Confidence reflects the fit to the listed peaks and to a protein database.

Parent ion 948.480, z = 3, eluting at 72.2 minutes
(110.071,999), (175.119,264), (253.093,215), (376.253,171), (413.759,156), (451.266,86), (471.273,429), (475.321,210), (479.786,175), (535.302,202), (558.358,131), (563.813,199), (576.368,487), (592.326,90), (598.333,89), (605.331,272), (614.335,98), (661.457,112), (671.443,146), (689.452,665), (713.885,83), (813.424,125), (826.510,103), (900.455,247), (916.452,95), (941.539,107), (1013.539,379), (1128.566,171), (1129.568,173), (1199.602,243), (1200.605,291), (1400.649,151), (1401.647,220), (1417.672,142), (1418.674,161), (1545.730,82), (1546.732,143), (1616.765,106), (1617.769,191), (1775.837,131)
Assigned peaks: 175.119 [y1 +R]; 451.266 [y3 +YL]; 598.333 [y4 +F]; 813.424 [y6 +SQ]; 900.455 [y7 +S]; 1013.539 [y8 +L]; 1128.566 [y9 +D]; 1199.602 [y10 +A]; 1417.672 [y11 +W[Dioxidation]]; 1545.730 [y12 +Q]; 1616.765 [y13 +A]; 376.253 [b1 +[TMTpro]-A]; 475.321 [b2 +V]; 576.368 [b3 +T]; 689.452 [b4 +L]; 826.510 [b5 +H]; 413.759 [b5++]; 941.539 [b6 +D]; 471.273 [b6++]; 535.302 [b7++ +Q]; 563.813 [b8++ +G]; 614.335 [b9++ +T]; 713.885 [b11++ +AQ]; 1400.649 [y11-NH3]; 558.358 [b3-H2O]; 671.443 [b4-H2O]; 605.331 [b9-H2O++]; 661.457 [a4]; 253.093 [int. HD]; 110.071 [Imm-H]; 1129.568 [y9 isotope]; 1200.605 [y10 isotope]; 1401.647 [y11-NH3 isotope]; 1418.674 [y11 isotope]; 1546.732 [y12 isotope]; 1617.769 [y13 isotope]
Top hit: [TMTpro]-AVTLHDQGTAQW[Dioxidation]ADLSSQFYLR (90%)
Formula: C120[13C]7H192N32[15N]2O40 | Calculated monoisotopic mass: 2842.4211 Da | Backbone bonds with an ion: 19 of 21 | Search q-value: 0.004 | Species: Homo sapiens | Neutral mass: 2842.418 Da | Order not fixed by the main ion series: S17-Q18, Y20-L21

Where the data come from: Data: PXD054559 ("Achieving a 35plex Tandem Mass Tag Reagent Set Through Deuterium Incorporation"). Species of origin: Homo sapiens. Sample details: material: cells. Protease used: trypsin. Peptides were fragmented with HCD.